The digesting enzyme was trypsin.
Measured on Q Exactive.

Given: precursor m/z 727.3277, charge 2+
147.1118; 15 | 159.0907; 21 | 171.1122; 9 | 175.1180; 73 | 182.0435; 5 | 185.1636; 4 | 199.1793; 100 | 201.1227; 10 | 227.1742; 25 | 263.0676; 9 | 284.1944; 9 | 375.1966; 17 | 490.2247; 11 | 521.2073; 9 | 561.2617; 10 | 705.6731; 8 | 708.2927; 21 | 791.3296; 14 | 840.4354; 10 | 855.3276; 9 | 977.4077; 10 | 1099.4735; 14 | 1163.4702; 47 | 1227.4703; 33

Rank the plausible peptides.
LIGEWM(ox)M(ox)ADAER
Chance of being right: 0.99

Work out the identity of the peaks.
175.1180 → y1
375.1966 → y3
490.2247 → y4
561.2617 → y5
708.2927 → y6
855.3276 → y7
521.2073 → y8++
1227.4703 → y10
227.1742 → b2
284.1944 → b3
791.3296 → y7-CH4SO
977.4077 → y8-CH4SO
1163.4702 → y10-CH4SO
199.1793 → a2
171.1122 → IG internal
159.0907 → W immonium

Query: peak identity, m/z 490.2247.
The signal at m/z 490.2247 corresponds to y4, namely the last 4 residues (DAER), charge 1+.